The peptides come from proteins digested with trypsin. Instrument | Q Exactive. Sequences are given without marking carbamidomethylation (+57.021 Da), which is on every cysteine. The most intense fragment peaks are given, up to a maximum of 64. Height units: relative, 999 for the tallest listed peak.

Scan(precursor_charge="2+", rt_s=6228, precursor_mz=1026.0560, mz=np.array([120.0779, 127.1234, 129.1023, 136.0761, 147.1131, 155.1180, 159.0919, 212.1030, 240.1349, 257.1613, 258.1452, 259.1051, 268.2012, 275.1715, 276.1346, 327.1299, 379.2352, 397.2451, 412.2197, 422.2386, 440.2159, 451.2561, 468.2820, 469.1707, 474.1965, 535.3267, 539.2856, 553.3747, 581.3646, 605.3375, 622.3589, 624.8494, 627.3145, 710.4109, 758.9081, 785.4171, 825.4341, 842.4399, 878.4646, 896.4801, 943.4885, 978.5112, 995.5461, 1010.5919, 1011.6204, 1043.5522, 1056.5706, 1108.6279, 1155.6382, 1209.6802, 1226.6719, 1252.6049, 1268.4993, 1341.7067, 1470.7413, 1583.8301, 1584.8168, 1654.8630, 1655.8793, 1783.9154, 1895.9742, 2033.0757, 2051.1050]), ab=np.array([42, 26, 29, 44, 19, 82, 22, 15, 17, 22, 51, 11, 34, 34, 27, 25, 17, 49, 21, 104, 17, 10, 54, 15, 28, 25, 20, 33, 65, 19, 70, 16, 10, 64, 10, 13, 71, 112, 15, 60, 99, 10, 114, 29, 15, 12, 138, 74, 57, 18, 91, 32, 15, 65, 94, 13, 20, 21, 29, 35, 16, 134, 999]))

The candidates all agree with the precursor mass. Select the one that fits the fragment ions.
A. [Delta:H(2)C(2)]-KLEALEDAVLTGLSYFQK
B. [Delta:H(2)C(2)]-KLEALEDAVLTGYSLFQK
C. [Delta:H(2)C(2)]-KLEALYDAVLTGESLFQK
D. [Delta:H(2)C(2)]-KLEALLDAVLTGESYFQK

Best fit: B
Matched b and y ions by option: 26 for A, 29 for B, 15 for C and 12 for D.

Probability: 0.90
Fragment assignments:
| m/z | ion |
|---|---|
| 147.11 | y1 |
| 275.17 | y2 |
| 422.24 | y3 |
| 535.33 | y4 |
| 622.36 | y5 |
| 785.42 | y6 |
| 842.44 | y7 |
| 943.49 | y8 |
| 1056.57 | y9 |
| 1155.64 | y10 |
| 1226.67 | y11 |
| 1341.71 | y12 |
| 1470.74 | y13 |
| 1583.83 | y14 |
| 1654.86 | y15 |
| 1783.92 | y16 |
| 155.12 | b1 |
| 268.20 | b2 |
| 397.25 | b3 |
| 468.28 | b4 |
| 581.36 | b5 |
| 710.41 | b6 |
| 825.43 | b7 |
| 896.48 | b8 |
| 995.55 | b9 |
| 1108.63 | b10 |
| 1209.68 | b11 |
| 605.34 | b11++ |
| 758.91 | b14++ |
| 129.10 | y1-H2O |
| 257.16 | y2-H2O |
| 258.15 | y2-NH3 |
| 379.24 | b3-H2O |
| 451.26 | b4-NH3 |
| 878.46 | b8-H2O |
| 978.51 | b9-NH3 |
| 624.85 | b12-H2O++ |
| 127.12 | a1 |
| 553.37 | a5 |
| 2051.11 | prec |
| 276.13 | internal-FQ |
| 120.08 | immonium F |
| 136.08 | immonium Y |
| 1655.88 | y15 iso1 |